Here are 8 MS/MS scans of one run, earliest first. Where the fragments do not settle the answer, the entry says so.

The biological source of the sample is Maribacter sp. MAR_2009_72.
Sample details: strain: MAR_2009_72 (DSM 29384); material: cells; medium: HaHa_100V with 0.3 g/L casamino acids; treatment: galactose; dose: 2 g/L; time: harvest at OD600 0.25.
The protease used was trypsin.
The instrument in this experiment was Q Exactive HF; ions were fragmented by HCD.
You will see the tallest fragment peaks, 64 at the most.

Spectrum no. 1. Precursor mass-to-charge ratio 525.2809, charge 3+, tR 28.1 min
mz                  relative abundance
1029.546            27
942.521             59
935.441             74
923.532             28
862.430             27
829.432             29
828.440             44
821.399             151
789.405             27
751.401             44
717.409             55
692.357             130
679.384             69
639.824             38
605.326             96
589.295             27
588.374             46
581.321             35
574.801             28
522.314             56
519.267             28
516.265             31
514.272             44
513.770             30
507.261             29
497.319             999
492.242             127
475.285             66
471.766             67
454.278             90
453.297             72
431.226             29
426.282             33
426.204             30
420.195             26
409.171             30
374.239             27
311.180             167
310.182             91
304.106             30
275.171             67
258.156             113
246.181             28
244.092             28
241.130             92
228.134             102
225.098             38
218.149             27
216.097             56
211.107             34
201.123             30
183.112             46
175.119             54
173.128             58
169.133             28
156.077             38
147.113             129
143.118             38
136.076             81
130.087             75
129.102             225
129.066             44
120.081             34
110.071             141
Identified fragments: 147.113 [y1]; 218.149 [y2]; 275.171 [y3]; 374.239 [y4]; 475.285 [y5]; 588.374 [y6]; 717.409 [y7]; 942.521 [y9]; 471.766 [y9++]; 1029.546 [y10]; 129.102 [y1-H2O]; 130.087 [y1-NH3]; 201.123 [y2-NH3]; 828.440 [y8-NH3]; 574.801 [y11-H2O++]; 258.156 [b2-H2O]; 420.195 [b7-NH3++]; 519.267 [precursor-NH3+++]; 228.134 [VGA internal]; 110.071 [H immonium]; 120.081 [F immonium]
Peptide: KFMHSPQEITVGAK with an M+1 precursor
Confidence in the match: 0.99
PTMs: none
Cleavages seen: 9 of 13

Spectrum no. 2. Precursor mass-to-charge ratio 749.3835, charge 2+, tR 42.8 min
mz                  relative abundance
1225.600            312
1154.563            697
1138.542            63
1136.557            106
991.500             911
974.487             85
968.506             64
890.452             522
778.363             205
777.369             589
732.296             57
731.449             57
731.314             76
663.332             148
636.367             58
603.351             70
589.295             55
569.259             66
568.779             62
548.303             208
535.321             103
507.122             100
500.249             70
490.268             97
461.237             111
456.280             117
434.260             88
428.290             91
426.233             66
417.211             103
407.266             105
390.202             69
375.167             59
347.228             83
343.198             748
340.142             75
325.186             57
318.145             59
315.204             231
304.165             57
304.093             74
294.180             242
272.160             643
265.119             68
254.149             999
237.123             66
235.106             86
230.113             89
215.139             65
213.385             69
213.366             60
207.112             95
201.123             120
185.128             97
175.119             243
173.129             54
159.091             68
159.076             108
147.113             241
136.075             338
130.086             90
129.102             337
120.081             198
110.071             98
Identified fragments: 147.113 [y1]; 347.228 [y3]; 434.260 [y4]; 548.303 [y5]; 663.332 [y6]; 777.369 [y7]; 890.452 [y8]; 991.500 [y9]; 1154.563 [y10]; 1225.600 [y11]; 159.076 [b2]; 272.160 [b3]; 343.198 [b4]; 129.102 [y1-H2O]; 130.086 [y1-NH3]; 974.487 [y9-NH3]; 1136.557 [y10-H2O]; 568.779 [y10-H2O++]; 254.149 [b3-H2O]; 325.186 [b4-H2O]; 589.295 [b6-H2O]; 315.204 [a4]; 173.129 [SL-CO internal]; 185.128 [LA internal]; 201.123 [SL internal]; 207.112 [AY-CO internal]; 215.139 [TI internal]; 235.106 [AY internal]; 237.123 [YT-CO internal]; 265.119 [YT internal]; 136.075 [Y immonium]
Peptide: ASLAYTINDNSSLK with an M+1 precursor
Confidence in the match: 0.50
Next best: ASLAYTLNDNSSLK with an M+1 precursor (0.50)
Mass alone cannot separate the I and L versions.

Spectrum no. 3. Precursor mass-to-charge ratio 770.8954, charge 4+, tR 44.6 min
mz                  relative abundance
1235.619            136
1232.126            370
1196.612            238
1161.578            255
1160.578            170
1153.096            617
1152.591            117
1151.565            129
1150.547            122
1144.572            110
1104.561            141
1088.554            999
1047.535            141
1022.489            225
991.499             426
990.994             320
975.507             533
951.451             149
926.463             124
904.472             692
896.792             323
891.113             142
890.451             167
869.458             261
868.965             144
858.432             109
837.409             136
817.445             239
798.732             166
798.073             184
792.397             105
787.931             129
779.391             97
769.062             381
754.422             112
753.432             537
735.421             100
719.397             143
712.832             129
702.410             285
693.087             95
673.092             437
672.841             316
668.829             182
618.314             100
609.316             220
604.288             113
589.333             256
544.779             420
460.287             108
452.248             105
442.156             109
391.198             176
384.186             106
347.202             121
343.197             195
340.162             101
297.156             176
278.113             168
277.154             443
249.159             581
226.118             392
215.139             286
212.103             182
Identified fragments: 719.397 [y12++]; 787.931 [y13++]; 869.458 [y14++]; 618.314 [y15+++]; 990.994 [y16++]; 1047.535 [y17++]; 1196.612 [y20++]; 798.073 [y20+++]; 1232.126 [y21++]; 896.792 [y23+++]; 672.841 [y23++++]; 277.154 [b2]; 391.198 [b3]; 1104.561 [b19++]; 1153.096 [b20++]; 769.062 [b20+++]; 1144.572 [b20-NH3++]; 249.159 [a2]; 297.156 [PQA internal]; 340.162 [NPQ internal]; 384.186 [PQAS internal]; 673.092 [y23++++ iso1]; 991.499 [y16++ iso1]
Peptide: LYNPQASPNIQDYHTVRPIPQN[Deamidated]QIDR with an M+2 precursor
Confidence in the match: 0.45
Next best: LYNPQASPNIQDYHTVRPIPQ[Deamidated]NQIDR with an M+2 precursor (0.15); LYNPQASPNIQDYHTVRPIPQNQ[Deamidated]IDR with an M+2 precursor (0.10)

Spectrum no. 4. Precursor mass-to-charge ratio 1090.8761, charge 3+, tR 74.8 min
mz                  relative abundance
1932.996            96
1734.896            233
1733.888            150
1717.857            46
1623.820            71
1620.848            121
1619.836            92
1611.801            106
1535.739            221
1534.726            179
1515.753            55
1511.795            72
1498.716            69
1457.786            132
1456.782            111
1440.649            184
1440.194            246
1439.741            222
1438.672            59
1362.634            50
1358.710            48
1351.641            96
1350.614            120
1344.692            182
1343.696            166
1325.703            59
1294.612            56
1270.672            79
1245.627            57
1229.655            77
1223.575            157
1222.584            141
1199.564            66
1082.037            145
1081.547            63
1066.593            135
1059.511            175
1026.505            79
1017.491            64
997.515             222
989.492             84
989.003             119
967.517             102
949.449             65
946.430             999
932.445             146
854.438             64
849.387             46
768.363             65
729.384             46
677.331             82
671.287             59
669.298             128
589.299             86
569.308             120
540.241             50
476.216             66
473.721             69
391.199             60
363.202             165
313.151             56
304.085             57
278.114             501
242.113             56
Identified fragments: 677.331 [y6]; 849.387 [y8]; 946.430 [y9]; 473.721 [y9++]; 1059.511 [y10]; 1222.584 [y11]; 1534.726 [y15]; 278.114 [b3]; 391.199 [b4]; 1456.782 [b14]; 1619.836 [b15]; 1733.888 [b16]; 1515.753 [y29-NH3++]; 1439.741 [b14-NH3]; 1351.641 [b26-NH3++]; 363.202 [a4]; 242.113 [PGS internal]; 313.151 [PSGA internal]; 476.216 [PSGAY internal]; 540.241 [PGDQAA internal]; 589.299 [PSGAYL internal]; 1457.786 [b14 iso1]; 1535.739 [y15 iso1]; 1620.848 [b15 iso1]; 1734.896 [b16 iso1]
Peptide: GYGLPGSDLRLDLVYNPSGAYLPGDQAAMEK with an M+3 precursor
Confidence in the match: 0.85
PTMs: none
Cleavages seen: 10 of 30

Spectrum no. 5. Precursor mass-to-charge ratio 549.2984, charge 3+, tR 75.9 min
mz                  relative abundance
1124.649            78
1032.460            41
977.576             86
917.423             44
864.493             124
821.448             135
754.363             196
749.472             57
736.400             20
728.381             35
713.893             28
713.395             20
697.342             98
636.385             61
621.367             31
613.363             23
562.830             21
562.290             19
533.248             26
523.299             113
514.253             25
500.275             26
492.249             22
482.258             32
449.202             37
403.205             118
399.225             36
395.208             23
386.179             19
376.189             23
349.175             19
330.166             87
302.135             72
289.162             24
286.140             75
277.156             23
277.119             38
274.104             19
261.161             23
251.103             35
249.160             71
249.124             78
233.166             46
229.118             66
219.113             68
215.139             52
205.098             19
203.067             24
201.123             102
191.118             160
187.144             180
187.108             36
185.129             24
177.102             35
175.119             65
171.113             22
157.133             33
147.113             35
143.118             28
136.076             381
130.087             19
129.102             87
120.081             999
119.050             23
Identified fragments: 147.113 [y1]; 523.299 [y4]; 636.385 [y5]; 749.472 [y6]; 864.493 [y7]; 977.576 [y8]; 1124.649 [y9]; 562.830 [y9++]; 713.395 [y12++]; 219.113 [b2]; 129.102 [y1-H2O]; 130.087 [y1-NH3]; 191.118 [a2]; 143.118 [LG-CO internal]; 171.113 [LG internal]; 201.123 [ID-CO internal]; 203.067 [SD internal]; 229.118 [ID internal]; 233.166 [FI-CO internal]; 261.161 [FI internal]; 274.104 [ASD internal]; 302.135 [SDV internal]; 376.189 [FID internal]; 399.225 [DLLG internal]; 449.202 [SDVF internal]; 120.081 [F immonium]; 136.076 [Y immonium]; 713.893 [y12++ iso1]
Peptide: FASDVFIDLLGYRK with an M+2 precursor
Confidence in the match: 0.99
PTMs: none
Cleavages seen: 8 of 13

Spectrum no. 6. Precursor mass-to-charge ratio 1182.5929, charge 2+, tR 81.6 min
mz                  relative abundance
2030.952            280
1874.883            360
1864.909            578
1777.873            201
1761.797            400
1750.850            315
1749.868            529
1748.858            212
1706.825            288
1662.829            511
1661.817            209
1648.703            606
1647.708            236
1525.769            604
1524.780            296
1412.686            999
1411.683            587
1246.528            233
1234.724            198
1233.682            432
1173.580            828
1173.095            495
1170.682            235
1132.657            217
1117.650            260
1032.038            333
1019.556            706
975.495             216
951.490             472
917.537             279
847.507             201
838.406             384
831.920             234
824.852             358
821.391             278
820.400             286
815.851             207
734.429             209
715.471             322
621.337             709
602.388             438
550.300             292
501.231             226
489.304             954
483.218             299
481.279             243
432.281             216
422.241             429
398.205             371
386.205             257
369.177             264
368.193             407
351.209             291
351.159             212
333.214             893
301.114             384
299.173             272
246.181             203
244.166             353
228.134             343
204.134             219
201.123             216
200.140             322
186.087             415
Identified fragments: 204.134 [y2]; 351.209 [y3]; 422.241 [y4]; 550.300 [y5]; 621.337 [y6]; 734.429 [y7]; 847.507 [y8]; 1019.556 [y10]; 1132.657 [y11]; 1233.682 [y12]; 1706.825 [y16]; 1777.873 [y17]; 1864.909 [y18]; 228.134 [b2]; 299.173 [b3]; 386.205 [b4]; 368.193 [b4-H2O]; 369.177 [b4-NH3]; 481.279 [b5-H2O]; 200.140 [a2]; 1173.095 [precursor-H2O++]; 1173.580 [precursor-NH3++]; 301.114 [AN[Deamidated]N internal]
Peptide: QVASISAN[Deamidated]NDETIGDLIAQAFGK with an M+1 precursor
Confidence in the match: 0.50
Next best: QVASISANN[Deamidated]DETIGDLIAQAFGK with an M+1 precursor (0.40)

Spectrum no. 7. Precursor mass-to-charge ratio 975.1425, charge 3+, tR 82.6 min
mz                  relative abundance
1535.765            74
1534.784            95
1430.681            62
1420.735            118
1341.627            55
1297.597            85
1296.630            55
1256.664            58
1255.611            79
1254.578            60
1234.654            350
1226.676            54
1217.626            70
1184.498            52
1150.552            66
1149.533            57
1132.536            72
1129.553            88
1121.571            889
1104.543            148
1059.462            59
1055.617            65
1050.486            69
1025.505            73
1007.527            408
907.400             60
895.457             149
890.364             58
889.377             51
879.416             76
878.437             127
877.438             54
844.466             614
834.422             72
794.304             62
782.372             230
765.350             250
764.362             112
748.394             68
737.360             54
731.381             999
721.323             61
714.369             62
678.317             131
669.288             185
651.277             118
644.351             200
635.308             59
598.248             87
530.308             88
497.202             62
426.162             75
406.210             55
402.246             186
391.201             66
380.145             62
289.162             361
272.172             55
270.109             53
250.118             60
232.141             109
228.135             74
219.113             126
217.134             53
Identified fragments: 232.141 [y2]; 289.162 [y3]; 402.246 [y4]; 530.308 [y5]; 644.351 [y6]; 731.381 [y7]; 844.466 [y8]; 1007.527 [y9]; 1121.571 [y10]; 1234.654 [y11]; 1420.735 [y12]; 1534.784 [y13]; 219.113 [b2]; 497.202 [b4]; 598.248 [b5]; 669.288 [b6]; 782.372 [b7]; 895.457 [b8]; 1104.543 [y10-NH3]; 1217.626 [y11-NH3]; 651.277 [b6-H2O]; 764.362 [b7-H2O]; 877.438 [b8-H2O]; 1050.486 [b10-NH3]; 1150.552 [b11-H2O]; 228.135 [LN internal]; 380.145 [YDT internal]; 391.201 [LNY internal]; 878.437 [b8-H2O iso1]
Peptide: AFYDTALIN[Deamidated]GTGYNWLNYISNQIGGR with an M+1 precursor
Confidence in the match: 0.75
Next best: AFYDTALINGTGYN[Deamidated]WLNYISNQIGGR with an M+1 precursor (0.10)

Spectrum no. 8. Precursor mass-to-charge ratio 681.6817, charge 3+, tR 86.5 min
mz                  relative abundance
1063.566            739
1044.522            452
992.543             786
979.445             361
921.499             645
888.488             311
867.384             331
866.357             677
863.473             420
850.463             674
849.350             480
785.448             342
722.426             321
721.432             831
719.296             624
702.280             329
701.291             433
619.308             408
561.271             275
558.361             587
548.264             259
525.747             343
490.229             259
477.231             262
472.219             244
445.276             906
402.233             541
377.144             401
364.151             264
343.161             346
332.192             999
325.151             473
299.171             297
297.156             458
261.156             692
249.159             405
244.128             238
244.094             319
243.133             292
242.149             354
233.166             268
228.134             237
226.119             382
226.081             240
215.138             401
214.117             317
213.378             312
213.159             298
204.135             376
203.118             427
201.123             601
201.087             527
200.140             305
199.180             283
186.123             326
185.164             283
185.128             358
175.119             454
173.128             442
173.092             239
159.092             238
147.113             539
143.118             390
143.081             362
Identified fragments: 147.113 [y1]; 261.156 [y2]; 332.192 [y3]; 445.276 [y4]; 558.361 [y5]; 721.432 [y6]; 850.463 [y7]; 921.499 [y8]; 992.543 [y9]; 1063.566 [y10]; 244.094 [b2]; 343.161 [b3]; 490.229 [b4]; 719.296 [b6]; 866.357 [b7]; 979.445 [b8]; 244.128 [y2-NH3]; 226.081 [b2-H2O]; 325.151 [b3-H2O]; 472.219 [b4-H2O]; 701.291 [b6-H2O]; 702.280 [b6-NH3]; 849.350 [b7-NH3]; 143.081 [AA internal]; 173.092 [AE-CO internal]; 185.128 [IA internal]; 201.087 [AE internal]; 214.117 [AAA internal]; 299.171 [IAN internal]; 364.151 [AEY internal]; 377.144 [FND internal]; 477.231 [AEYL internal]
Peptide: QN[Deamidated]VFNDFIAAAEYLIANK with an M+1 precursor
Confidence in the match: 0.70
Next best: Q[Deamidated]NVFNDFIAAAEYLIANK with an M+1 precursor (0.15)